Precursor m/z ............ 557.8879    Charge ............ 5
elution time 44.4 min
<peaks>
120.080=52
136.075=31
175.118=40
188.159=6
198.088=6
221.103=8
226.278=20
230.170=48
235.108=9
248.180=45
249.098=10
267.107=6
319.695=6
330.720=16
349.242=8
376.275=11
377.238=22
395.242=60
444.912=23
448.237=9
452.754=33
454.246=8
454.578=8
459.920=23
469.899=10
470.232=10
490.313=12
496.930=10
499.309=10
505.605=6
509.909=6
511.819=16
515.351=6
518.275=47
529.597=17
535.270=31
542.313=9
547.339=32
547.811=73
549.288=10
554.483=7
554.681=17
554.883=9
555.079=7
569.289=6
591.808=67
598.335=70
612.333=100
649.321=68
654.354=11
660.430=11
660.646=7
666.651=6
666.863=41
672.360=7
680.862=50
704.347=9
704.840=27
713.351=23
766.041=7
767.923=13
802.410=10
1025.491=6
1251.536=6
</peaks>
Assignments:
m/z 120.080: imm. F
m/z 136.075: imm. Y
m/z 175.118: y1
m/z 230.170: cleaved tag
m/z 249.098: int. EH-18
m/z 267.107: int. EH
m/z 330.720: y3^2
m/z 349.242: a1
m/z 377.238: b1
m/z 395.242: y4^2
m/z 452.754: y5^2
m/z 454.246: b9^3
m/z 454.578: b9^3 isotope
m/z 496.930: b10^3
m/z 515.351: y2-17
m/z 518.275: y6^2
m/z 535.270: b11^3
m/z 547.339: b3
m/z 547.811: b7^2
m/z 554.483: prec-17^5
m/z 554.681: prec-17^5 isotope
m/z 554.883: prec-17^5 2nd isotope
m/z 555.079: prec-17^5 3rd isotope
m/z 591.808: y7^2
m/z 612.333: b8^2
m/z 649.321: y8^2
m/z 660.430: b4
m/z 680.862: b9^2
m/z 704.347: y9-18^2
m/z 704.840: y9-17^2
m/z 713.351: y9^2
m/z 766.041: y16^3
m/z 802.410: b11^2
Hits:
  (tmt)-FLGLYRDEHQDFMDEQK(tmt)R (0.99)
Modifications: a TMT 6/10/11-plex tag on the N-terminus and a TMT 6/10/11-plex tag on K17 | Error: -1.0 ppm | Cleavages seen: 14 of 17 | Taxon: Homo sapiens | Stretches of unproven order: Y5-D7, Q16-K17

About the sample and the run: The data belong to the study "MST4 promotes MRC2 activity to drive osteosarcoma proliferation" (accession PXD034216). The sample derives from Homo sapiens. Conditions of this sample: strain: SaOS-2; material: osteosarcoma cells; tmt mix: MST4 overexpression and empty vector control, three replicates each. Digestion was done with trypsin. Which instrument and fragmentation? Orbitrap Fusion and HCD.